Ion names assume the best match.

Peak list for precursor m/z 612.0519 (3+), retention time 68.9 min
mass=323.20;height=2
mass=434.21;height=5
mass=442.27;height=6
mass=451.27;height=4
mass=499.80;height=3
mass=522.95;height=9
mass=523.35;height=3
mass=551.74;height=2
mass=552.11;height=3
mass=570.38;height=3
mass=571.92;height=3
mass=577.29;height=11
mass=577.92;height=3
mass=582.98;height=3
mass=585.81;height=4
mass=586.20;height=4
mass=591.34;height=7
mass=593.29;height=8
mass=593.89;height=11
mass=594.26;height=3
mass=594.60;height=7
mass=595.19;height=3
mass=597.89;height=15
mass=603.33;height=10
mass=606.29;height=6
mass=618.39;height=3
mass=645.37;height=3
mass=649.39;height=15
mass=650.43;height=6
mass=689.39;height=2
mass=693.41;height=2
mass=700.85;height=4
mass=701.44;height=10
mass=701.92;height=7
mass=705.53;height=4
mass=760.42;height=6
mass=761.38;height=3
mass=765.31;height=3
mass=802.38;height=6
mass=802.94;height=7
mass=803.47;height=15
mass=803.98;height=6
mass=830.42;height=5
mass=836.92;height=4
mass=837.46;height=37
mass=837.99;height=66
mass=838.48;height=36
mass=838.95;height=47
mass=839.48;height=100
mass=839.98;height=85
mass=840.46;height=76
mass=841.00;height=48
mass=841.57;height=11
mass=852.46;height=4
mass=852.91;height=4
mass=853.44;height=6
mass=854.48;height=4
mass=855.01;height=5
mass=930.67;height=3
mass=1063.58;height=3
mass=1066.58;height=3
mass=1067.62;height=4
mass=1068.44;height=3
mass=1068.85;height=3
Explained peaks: y1 +K[TMTpro] (451.27), y3 +PT (649.39), y11^2 (701.44), b1 +[TMTpro]-E (434.21), b3 +LA (618.39), b4 +A (689.39), b5 +A (760.42), b7 +LG (930.67), y3 iso1 (650.43), b5 iso1 (761.38)
Candidate peptides:
1) [TMTpro]-ELAAALGVRPTK[TMTpro]: probable
Modifications: a TMTpro tag on the N-terminus and a TMTpro tag on K12 | Molecular formula: C70[13C]14H146N18[15N]4O22 | Intensity explained: 7% | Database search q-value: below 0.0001 | Taxon: Streptomyces formicae | Precursor neutral mass: 1833.134 Da | Stretches of unproven order: L2-A3, L6-G7, V8-R9, P10-T11

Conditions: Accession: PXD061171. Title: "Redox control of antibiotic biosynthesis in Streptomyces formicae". Source species: Streptomyces formicae. Enzyme: trypsin. Fragment spectra were generated by CID and measured on Orbitrap Eclipse. MS2 resolution: low (0.5 m/z tolerance).